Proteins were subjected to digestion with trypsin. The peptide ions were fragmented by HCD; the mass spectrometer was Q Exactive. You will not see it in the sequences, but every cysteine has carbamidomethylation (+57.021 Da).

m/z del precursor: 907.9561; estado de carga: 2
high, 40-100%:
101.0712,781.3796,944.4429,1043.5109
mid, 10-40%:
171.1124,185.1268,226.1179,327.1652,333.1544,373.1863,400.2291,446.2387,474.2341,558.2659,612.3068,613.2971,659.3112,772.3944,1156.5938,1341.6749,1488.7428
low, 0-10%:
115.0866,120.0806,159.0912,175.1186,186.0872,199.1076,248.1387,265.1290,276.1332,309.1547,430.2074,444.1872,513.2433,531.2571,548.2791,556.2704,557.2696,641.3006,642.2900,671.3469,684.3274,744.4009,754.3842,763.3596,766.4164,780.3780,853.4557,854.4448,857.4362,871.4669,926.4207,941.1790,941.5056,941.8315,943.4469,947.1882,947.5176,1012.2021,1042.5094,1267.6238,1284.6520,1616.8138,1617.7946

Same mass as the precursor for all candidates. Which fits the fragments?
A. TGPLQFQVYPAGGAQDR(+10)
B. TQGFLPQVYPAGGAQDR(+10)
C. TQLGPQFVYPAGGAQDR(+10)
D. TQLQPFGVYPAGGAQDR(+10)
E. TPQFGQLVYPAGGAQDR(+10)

TPQFGQLVYPAGGAQDR(+10), choice E. Matched b and y ions stand at 10 for A, 10 for B, 10 for C, 10 for D and 21 for E.

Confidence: 0.99
Fragment ions: 101.0712 = immonium Q, 120.0806 = immonium F, 171.1124 = a2, 185.1268 = y1, 186.0872 = int GQ, 199.1076 = b2, 226.1179 = int PQ, 248.1387 = int QF-CO, 276.1332 = int QF, 309.1547 = b3-H2O, 327.1652 = b3, 333.1544 = int QFG, 373.1863 = int PQF, 430.2074 = int PQFG, 446.2387 = a4, 474.2341 = b4, 513.2433 = b5-H2O, 531.2571 = b5, 556.2704 = y5, 558.2659 = int PQFGQ, 613.2971 = y6, 641.3006 = b6-H2O, 642.2900 = b6-NH3, 659.3112 = b6, 671.3469 = y13++, 684.3274 = y7, 744.4009 = a7, 754.3842 = b7-H2O, 772.3944 = b7, 781.3796 = y8, 853.4557 = b8-H2O, 854.4448 = b8-NH3, 857.4362 = y16++, 871.4669 = b8, 944.4429 = y9, 1043.5109 = y10, 1156.5938 = y11, 1267.6238 = y12-NH3, 1284.6520 = y12, 1341.6749 = y13, 1488.7428 = y14, 1616.8138 = y15